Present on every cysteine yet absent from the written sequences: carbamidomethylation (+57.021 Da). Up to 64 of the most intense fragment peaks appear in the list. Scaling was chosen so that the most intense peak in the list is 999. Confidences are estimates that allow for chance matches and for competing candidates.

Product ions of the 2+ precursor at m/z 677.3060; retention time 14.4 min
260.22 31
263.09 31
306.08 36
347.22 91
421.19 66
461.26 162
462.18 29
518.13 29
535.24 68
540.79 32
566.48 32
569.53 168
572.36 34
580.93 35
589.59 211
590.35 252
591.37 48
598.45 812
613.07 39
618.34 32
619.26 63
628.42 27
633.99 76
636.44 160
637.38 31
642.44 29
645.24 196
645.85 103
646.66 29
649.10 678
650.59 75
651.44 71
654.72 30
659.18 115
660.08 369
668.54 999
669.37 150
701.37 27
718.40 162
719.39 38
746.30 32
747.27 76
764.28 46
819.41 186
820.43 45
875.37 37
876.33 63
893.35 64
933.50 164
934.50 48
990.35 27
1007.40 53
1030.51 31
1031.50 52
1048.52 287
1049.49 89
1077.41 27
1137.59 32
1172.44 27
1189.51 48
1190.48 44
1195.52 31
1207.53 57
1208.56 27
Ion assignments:
| m/z | ion |
|---|---|
| 260.22 | y_2 |
| 306.08 | b_3 |
| 347.22 | y_3 |
| 421.19 | b_4 |
| 461.26 | y_4 |
| 462.18 | y_4 isotope |
| 518.13 | b_5-NH3 |
| 535.24 | b_5 |
| 572.36 | y_5-H2O |
| 590.35 | y_5 |
| 591.37 | y_5 isotope |
| 598.45 | y_10^2+ |
| 618.34 | b_6-H2O |
| 619.26 | b_6-NH3 |
| 636.44 | b_6 |
| 637.38 | b_6 isotope |
| 668.54 | precursor-H2O^2+ |
| 701.37 | y_6-NH3 |
| 718.40 | y_6 |
| 719.39 | y_6 isotope |
| 746.30 | b_7-H2O |
| 747.27 | b_7-NH3 |
| 764.28 | b_7 |
| 819.41 | y_7 |
| 820.43 | y_7 isotope |
| 875.37 | b_8-H2O |
| 876.33 | b_8-NH3 |
| 893.35 | b_8 |
| 933.50 | y_8 |
| 934.50 | y_8 isotope |
| 990.35 | b_9-NH3 |
| 1007.40 | b_9 |
| 1030.51 | y_9-H2O |
| 1031.50 | y_9-NH3 |
| 1048.52 | y_9 |
| 1049.49 | y_9 isotope |
| 1077.41 | b_10-NH3 |
| 1189.51 | b_11-H2O |
| 1195.52 | y_10 |
| 1207.53 | b_11 |
| 1208.56 | b_11 isotope |
Top candidate: SAM(ox)DNTQENSLK
Estimated confidence: firm, 99%
Elemental formula: C52H88N16O24S | Theoretical neutral mass: 1352.5878 Da | Precursor mass error: +7.1 ppm | Explained intensity: 64% | Bond coverage: 10 of 11 | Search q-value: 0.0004 | Neutral mass: 1352.597 Da | Cleavage: one end was not made by the enzyme | Residues the ladder does not order: S1-A2

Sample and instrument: Sample conditions: run type: standard; material: synthetic tryptic peptide pool. The spectra come from Orbitrap Fusion ETD, and fragmentation was by CID. Fragment m/z values are accurate only to about 0.5. No biological sample was used; the peptides were synthesised.